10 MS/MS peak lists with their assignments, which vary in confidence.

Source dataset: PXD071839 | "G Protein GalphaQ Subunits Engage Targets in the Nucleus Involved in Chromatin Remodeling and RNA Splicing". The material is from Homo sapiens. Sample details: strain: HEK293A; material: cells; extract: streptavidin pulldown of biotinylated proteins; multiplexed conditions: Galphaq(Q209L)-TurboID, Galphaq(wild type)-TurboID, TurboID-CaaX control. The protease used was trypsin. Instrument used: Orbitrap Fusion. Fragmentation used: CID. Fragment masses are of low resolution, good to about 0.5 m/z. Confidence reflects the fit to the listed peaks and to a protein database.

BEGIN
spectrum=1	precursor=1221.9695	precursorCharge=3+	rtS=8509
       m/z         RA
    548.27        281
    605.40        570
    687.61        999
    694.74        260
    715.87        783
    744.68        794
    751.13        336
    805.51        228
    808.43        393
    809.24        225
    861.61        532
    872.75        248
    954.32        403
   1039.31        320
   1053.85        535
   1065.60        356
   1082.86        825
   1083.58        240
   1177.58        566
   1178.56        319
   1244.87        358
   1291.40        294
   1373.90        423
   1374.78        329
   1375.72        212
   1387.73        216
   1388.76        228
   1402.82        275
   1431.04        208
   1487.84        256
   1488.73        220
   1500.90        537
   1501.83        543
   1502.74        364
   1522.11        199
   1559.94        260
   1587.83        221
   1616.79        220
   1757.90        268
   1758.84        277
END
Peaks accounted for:
| m/z | ion |
|---|---|
| 548.27 | y2 |
| 605.40 | y3 |
| 861.61 | y6 |
| 1065.60 | y8 |
| 1373.90 | y12 |
| 687.61 | y12^2 |
| 715.87 | y13^2 |
| 1487.84 | y14 |
| 744.68 | y14^2 |
| 808.43 | y16^2 |
| 872.75 | y17^2 |
| 954.32 | y18^2 |
| 1039.31 | y20^2 |
| 1082.86 | y21^2 |
| 1177.58 | b7 |
| 1387.73 | b9 |
| 1500.90 | b10 |
| 751.13 | b10^2 |
| 1587.83 | b11 |
| 1757.90 | b13 |
| 1053.85 | b16^2 |
| 1291.40 | b23-18^2 |
| 1616.79 | a12 |
| 1431.04 | y27^2 or b26^2 |
| 1178.56 | b7 13C |
| 1374.78 | y12 13C |
| 1388.76 | b9 13C |
| 1488.73 | y14 13C |
| 1501.83 | b10 13C |
| 1758.84 | b13 13C |
Call: [TMTpro]-ELEQVC[Carbamidomethyl]NPIISGLYQGAGGPGPGGFGAQGPK[TMTpro]
Estimated probability: 0.90
Also possible: none found
Precursor error: -4.0 ppm
Bond coverage: 15 of 30
From protein: Heat shock 70 kDa protein 1A (HSPA1A, P0DMV8)
Residues the ladder does not order: E1-N7, P8-I9, G12-L13, P20-G23, G24-F25, G26-Q28, P30-K31

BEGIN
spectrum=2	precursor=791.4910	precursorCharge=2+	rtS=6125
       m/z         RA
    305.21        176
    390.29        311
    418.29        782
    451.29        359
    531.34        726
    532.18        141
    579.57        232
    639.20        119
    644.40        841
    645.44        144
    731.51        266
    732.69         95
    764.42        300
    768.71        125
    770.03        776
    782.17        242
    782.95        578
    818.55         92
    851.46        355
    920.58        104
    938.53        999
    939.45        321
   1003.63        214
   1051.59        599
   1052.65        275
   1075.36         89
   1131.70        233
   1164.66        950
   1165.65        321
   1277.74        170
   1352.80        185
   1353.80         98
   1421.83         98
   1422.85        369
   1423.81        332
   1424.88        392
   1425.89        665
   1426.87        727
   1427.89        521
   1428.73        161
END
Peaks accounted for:
| m/z | ion |
|---|---|
| 451.29 | y1 |
| 764.42 | y4 |
| 851.46 | y5 |
| 938.53 | y6 |
| 1051.59 | y7 |
| 1164.66 | y8 |
| 418.29 | b1 |
| 531.34 | b2 |
| 644.40 | b3 |
| 731.51 | b4 |
| 818.55 | b5 |
| 1003.63 | b7 |
| 1131.70 | b8 |
| 920.58 | y6-18 |
| 390.29 | a1 |
| 782.95 | parent-18^2 |
| 532.18 | b2 13C |
| 645.44 | b3 13C |
| 732.69 | b4 13C |
| 939.45 | y6 13C |
| 1052.65 | y7 13C |
| 1165.65 | y8 13C |
Call: [TMTpro]-ILISSGQQK[TMTpro]
Estimated probability: 0.99
Also possible: none found
Precursor error: -4.6 ppm
Bond coverage: 7 of 8
From protein: A-kinase anchor protein 11 (AKAP11, Q9UKA4)
Residues the ladder does not order: G6-Q7

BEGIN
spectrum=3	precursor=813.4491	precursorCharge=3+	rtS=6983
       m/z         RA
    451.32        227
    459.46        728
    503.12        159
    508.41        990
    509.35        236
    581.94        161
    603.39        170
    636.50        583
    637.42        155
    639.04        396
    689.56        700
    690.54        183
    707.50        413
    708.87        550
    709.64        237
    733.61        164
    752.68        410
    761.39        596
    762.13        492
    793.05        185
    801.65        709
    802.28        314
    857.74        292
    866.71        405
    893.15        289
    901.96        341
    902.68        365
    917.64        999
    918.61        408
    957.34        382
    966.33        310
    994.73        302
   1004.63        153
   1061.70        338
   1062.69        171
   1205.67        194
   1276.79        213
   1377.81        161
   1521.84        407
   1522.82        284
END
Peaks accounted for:
| m/z | ion |
|---|---|
| 451.32 | y1 |
| 508.41 | y2 |
| 636.50 | y3 |
| 707.50 | y4 |
| 917.64 | y6 |
| 459.46 | y6^2 |
| 1004.63 | y7 |
| 503.12 | y7^2 |
| 1061.70 | y8 |
| 581.94 | y9^2 |
| 733.61 | b4 |
| 1205.67 | b10 |
| 603.39 | b10^2 |
| 1276.79 | b11 |
| 639.04 | b11^2 |
| 1377.81 | b12 |
| 689.56 | b12^2 |
| 1521.84 | b14 |
| 761.39 | b14^2 |
| 866.71 | b16^2 |
| 901.96 | b17^2 |
| 966.33 | b18^2 |
| 994.73 | b19^2 |
| 708.87 | b13-18^2 |
| 752.68 | b14-18^2 |
| 857.74 | b16-18^2 |
| 893.15 | b17-18^2 |
| 957.34 | b18-18^2 |
| 509.35 | y2 13C |
| 637.42 | y3 13C |
| 918.61 | y6 13C |
| 1062.69 | y8 13C |
| 1522.82 | b14 13C |
Call: [TMTpro]-TLLTGDGGGEATGSPLAQGK[TMTpro]
Estimated probability: 0.99
Also possible: none found
Precursor error: -2.3 ppm
Bond coverage: 10 of 19
From protein: Myosin phosphatase Rho-interacting protein (MPRIP, Q6WCQ1)
Residues the ladder does not order: T1-T4, G5-E10, P15-L16

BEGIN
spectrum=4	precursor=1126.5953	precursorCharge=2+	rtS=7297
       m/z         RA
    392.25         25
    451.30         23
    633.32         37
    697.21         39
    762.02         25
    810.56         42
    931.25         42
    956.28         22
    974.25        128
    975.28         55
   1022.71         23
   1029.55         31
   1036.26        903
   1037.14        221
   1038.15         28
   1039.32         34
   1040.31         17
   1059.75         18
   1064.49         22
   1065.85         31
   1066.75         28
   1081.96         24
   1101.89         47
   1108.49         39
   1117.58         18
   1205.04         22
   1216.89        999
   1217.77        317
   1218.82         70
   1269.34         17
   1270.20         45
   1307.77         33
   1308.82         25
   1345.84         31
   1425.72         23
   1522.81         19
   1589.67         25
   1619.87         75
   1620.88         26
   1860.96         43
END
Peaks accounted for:
| m/z | ion |
|---|---|
| 1029.55 | y9 |
| 1425.72 | y13 |
| 1522.81 | y14 |
| 762.02 | y14^2 |
| 1619.87 | y15 |
| 1860.96 | y18 |
| 931.25 | y18^2 |
| 392.25 | b1 |
| 633.32 | b4 |
| 1620.88 | y15 13C |
Call: [TMTpro]-SPGSPPGPELPIETALDDR
Estimated probability: 0.90
Also possible: none found
Precursor error: +4.6 ppm
Bond coverage: 5 of 18
From protein: Partitioning defective 3 homolog (PARD3, Q8TEW0)
Residues the ladder does not order: P2-S4, G7-L10, P11-R19

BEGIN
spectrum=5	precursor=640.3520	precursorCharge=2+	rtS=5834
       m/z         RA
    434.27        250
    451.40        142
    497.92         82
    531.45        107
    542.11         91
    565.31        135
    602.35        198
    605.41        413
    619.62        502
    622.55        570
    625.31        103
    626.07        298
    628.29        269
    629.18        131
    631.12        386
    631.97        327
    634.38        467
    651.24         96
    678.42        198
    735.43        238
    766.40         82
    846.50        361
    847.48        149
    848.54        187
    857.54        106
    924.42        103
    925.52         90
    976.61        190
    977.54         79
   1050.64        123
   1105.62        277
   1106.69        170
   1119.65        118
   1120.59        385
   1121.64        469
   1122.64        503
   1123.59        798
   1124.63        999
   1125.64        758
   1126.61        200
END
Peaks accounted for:
| m/z | ion |
|---|---|
| 602.35 | y5 |
| 846.50 | y7 |
| 434.27 | b1 |
| 565.31 | b2 |
| 678.42 | b3 |
| 735.43 | b4 |
| 848.54 | b5 |
| 976.61 | b6 |
| 1105.62 | b7 |
| 631.12 | parent-18^2 |
| 847.48 | y7 13C |
| 977.54 | b6 13C |
| 1106.69 | b7 13C |
Call: [TMTpro]-EMIGLQER
Estimated probability: 0.99
Also possible: none found
Precursor error: -2.5 ppm
Bond coverage: 7 of 7
From protein: Afadin- and alpha-actinin-binding protein (SSX2IP, Q9Y2D8)
Residues the ladder does not order: none

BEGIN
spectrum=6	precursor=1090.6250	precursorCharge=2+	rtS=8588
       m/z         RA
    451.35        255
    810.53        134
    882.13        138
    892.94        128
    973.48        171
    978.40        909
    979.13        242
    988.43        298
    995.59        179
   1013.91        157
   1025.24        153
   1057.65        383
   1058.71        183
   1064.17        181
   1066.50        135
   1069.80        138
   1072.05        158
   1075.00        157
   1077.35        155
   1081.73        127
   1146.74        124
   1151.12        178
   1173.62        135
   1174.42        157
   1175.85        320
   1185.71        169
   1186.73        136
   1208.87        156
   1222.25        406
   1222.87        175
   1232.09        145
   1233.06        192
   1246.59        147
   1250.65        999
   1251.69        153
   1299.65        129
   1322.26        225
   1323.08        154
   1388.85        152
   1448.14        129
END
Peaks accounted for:
| m/z | ion |
|---|---|
| 451.35 | y1 |
| 810.53 | y5 |
| 973.48 | y6 |
| 1185.71 | y8 |
| 882.13 | y13^2 |
| 995.59 | b6 |
| 1081.73 | parent-18^2 |
| 1186.73 | y8 13C |
Call: [TMTpro]-LYLVSDVLYNSSAK[TMTpro]
Estimated probability: 0.90
Also possible: none found
Precursor error: -1.4 ppm
Bond coverage: 5 of 13
From protein: U2 snRNP-associated SURP motif-containing protein (U2SURP, O15042)
Residues the ladder does not order: Y2-D6, V7-L8, N10-A13

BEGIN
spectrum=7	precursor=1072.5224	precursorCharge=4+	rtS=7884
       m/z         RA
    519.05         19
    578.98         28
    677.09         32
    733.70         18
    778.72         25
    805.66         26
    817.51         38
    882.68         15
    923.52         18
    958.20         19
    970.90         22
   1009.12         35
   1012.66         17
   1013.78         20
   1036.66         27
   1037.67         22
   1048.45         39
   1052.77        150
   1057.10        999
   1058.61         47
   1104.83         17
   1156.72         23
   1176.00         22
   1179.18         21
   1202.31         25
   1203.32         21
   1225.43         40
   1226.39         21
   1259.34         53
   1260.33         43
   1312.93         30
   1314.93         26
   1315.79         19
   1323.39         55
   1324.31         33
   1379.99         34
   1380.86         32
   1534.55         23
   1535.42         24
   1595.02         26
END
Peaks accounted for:
| m/z | ion |
|---|---|
| 1052.77 | y9 |
| 923.52 | b6 |
| 1036.66 | b7 |
| 1534.55 | b25^2 |
| 1037.67 | b7 13C |
Call: [TMTpro]-ELFASALSNDLLQNC[Carbamidomethyl]QVSEEDGRGEPAM[Oxidation]ESSQIVSR
Estimated probability: 0.60
Also possible: other, probability 0.40

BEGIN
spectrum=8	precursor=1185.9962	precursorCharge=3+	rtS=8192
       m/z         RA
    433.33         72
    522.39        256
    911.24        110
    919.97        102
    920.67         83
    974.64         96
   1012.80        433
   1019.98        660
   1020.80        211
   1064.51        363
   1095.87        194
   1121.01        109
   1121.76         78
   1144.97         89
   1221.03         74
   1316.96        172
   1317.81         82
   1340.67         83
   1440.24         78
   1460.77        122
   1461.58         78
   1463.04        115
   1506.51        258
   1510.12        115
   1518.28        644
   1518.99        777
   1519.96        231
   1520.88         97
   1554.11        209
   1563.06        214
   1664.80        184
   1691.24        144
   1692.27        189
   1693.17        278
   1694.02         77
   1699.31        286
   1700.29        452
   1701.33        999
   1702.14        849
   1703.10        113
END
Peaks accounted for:
| m/z | ion |
|---|---|
| 522.39 | y2 |
| 1554.11 | y9 |
| 919.97 | y11^2 |
| 1019.98 | y13^2 |
| 1121.01 | y15^2 |
| 1221.03 | y17^2 |
| 1316.96 | b9 |
| 1518.99 | b11 |
| 1460.77 | b21^2 |
| 1518.28 | b22^2 |
| 1692.27 | y10-18 |
| 1693.17 | y10-17 |
| 1317.81 | b9 13C |
| 1519.96 | b11 13C |
| 1694.02 | y10-17 13C |
Call: [TMTpro]-QISNLQQSISDAEQRGENALK[TMTpro]DAK[TMTpro]
Estimated probability: 0.90
Also possible: none found
Precursor error: +5.4 ppm
Bond coverage: 7 of 23
From protein: Keratin, type II cytoskeletal 1 (KRT1, P04264)
Residues the ladder does not order: Q1-Q7, S8-I9, S10-D11, A12-E13, Q14-R15, G16-K21, A23-K24

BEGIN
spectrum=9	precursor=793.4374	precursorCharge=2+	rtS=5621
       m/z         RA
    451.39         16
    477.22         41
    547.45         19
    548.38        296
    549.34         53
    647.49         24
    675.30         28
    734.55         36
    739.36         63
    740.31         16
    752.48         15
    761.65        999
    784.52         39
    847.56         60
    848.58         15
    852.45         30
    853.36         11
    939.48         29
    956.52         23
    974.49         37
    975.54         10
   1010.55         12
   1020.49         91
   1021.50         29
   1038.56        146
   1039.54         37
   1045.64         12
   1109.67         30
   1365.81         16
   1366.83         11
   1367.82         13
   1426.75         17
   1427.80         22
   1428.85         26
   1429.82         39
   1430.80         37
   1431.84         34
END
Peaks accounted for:
| m/z | ion |
|---|---|
| 451.39 | y1 |
| 548.38 | y2 |
| 647.49 | y3 |
| 734.55 | y4 |
| 847.56 | y5 |
| 1109.67 | y7 |
| 477.22 | b2 |
| 739.36 | b4 |
| 852.45 | b5 |
| 939.48 | b6 |
| 1038.56 | b7 |
| 1020.49 | b7-18 |
| 784.52 | parent-18^2 |
| 549.34 | y2 13C |
| 740.31 | b4 13C |
| 848.58 | y5 13C |
| 853.36 | b5 13C |
| 1021.50 | b7-18 13C |
| 1039.54 | b7 13C |
Call: [TMTpro]-GDM[Oxidation]DISVPK[TMTpro]
Estimated probability: 0.99
Also possible: none found
Precursor error: -4.8 ppm
Bond coverage: 6 of 8
From protein: Neuroblast differentiation-associated protein AHNAK (AHNAK, Q09666)
Residues the ladder does not order: G1-D2, M3-D4

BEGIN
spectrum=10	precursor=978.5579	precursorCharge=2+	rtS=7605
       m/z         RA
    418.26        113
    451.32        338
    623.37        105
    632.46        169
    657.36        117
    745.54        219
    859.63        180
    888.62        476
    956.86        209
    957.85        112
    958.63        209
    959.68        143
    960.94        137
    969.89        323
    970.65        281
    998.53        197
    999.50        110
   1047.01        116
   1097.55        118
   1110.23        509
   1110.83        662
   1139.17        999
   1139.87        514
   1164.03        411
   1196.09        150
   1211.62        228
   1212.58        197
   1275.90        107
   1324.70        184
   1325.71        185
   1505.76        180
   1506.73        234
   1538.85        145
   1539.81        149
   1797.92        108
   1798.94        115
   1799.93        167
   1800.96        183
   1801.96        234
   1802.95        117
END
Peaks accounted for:
| m/z | ion |
|---|---|
| 451.32 | y1 |
| 623.37 | y3 |
| 998.53 | y6 |
| 1097.55 | y7 |
| 1211.62 | y8 |
| 1324.70 | y9 |
| 1538.85 | y11 |
| 418.26 | b1 |
| 632.46 | b3 |
| 745.54 | b4 |
| 859.63 | b5 |
| 958.63 | b6 |
| 1505.76 | b11 |
| 969.89 | parent-18^2 |
| 959.68 | b6 13C |
| 999.50 | y6 13C |
| 1212.58 | y8 13C |
| 1325.71 | y9 13C |
| 1539.81 | y11 13C |
Call: [TMTpro]-LTILNVC[Carbamidomethyl]NTGDK[TMTpro]
Estimated probability: 0.99
Also possible: none found
Precursor error: +0.3 ppm
Bond coverage: 7 of 11
From protein: Serine/threonine-protein kinase WNK2 (WNK2, Q9Y3S1)
Residues the ladder does not order: T2-I3, C7-T9, G10-D11